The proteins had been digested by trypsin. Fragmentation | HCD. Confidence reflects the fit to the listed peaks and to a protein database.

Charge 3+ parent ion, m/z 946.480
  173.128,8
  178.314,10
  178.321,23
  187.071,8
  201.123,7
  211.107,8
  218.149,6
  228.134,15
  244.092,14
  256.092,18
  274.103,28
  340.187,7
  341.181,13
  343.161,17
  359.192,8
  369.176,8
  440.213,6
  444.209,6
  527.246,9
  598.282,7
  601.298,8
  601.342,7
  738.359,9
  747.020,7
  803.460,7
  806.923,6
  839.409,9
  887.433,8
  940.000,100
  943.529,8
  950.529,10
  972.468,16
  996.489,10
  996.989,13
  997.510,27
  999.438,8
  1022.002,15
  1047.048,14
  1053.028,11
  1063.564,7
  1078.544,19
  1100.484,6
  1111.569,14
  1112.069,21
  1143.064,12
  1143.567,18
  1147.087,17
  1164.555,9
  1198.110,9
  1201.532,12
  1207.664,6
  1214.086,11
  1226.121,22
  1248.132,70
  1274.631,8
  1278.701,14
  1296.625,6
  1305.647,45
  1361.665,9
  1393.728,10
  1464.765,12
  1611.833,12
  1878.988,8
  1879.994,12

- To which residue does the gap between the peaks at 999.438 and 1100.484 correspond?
  The observed gap, 101.046, agrees with the residue mass of threonine (T), 101.048.

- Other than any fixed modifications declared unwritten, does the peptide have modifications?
  Yes. Modification(s): carbamidomethylation on C18.

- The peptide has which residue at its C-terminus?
  Arginine, R.

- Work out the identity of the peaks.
  738.359  y6
839.409  y7
999.438  y8
1100.484  y9
1201.532  y10
972.468  y17^2
1022.002  y18^2
1078.544  y19^2
1143.064  y20^2
1248.132  y22^2
1305.647  y23^2
228.134  b2
343.161  b3
440.213  b4
211.107  b2-NH3
340.187  internal-PLE
1143.567  y20^2 iso1

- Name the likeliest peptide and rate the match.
  * VQDPLEIVGLRDTTVTTC(+57.02)TGVEMFR - 99%

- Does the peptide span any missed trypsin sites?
  Total missed: 1 (after R11).